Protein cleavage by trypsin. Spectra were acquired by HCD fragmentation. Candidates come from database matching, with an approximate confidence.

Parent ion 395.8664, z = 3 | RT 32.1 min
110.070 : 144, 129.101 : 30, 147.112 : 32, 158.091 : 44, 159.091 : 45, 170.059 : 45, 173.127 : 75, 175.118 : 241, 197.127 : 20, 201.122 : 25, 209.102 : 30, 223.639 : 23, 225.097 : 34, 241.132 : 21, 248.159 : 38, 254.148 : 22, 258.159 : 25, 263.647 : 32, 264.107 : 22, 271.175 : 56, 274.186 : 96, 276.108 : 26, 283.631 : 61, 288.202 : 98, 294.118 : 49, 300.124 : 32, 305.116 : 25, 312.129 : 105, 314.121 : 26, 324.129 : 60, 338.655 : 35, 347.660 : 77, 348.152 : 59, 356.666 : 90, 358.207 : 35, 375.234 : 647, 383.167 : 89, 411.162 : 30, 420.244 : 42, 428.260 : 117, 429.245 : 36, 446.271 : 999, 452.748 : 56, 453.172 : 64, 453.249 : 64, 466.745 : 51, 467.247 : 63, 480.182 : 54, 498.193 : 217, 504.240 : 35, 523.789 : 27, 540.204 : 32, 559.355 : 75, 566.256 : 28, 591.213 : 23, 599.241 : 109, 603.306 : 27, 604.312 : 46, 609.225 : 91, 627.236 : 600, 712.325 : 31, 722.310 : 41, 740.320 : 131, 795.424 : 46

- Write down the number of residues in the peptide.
  The peptide has 11 residues.

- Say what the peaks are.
  - y1, 175.118
- y2, 288.202
- y3, 375.234
- y4, 446.271
- y4++, 223.639
- y5, 559.355
- b3, 312.129
- b4, 383.167
- b5, 498.193
- b6, 627.236
- b6++, 314.121
- b7, 740.320
- y1-NH3, 158.091
- y2-NH3, 271.175
- y3-NH3, 358.207
- y4-H2O, 428.260
- y4-NH3, 429.245
- b3-H2O, 294.118
- b5-H2O, 480.182
- b6-H2O, 609.225
- b6-H2O++, 305.116
- b7-H2O, 722.310
- a6, 599.241
- a7, 712.325
- internal SL-CO, 173.127
- internal SL, 201.122
- internal HA, 209.102
- internal SH, 225.097
- internal HAD, 324.129
- internal SHAD, 411.162
- internal HADE, 453.172
- immonium H, 110.070

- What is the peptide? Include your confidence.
  SSHADELASLR
Certainty: firm

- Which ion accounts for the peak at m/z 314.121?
  It is b6++ at m/z 314.121: the first 6 residues (SSHADE), charge 2+.

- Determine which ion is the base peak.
  Ion y4 is the peak at m/z 446.271: the last 4 residues (ASLR), charge 1+.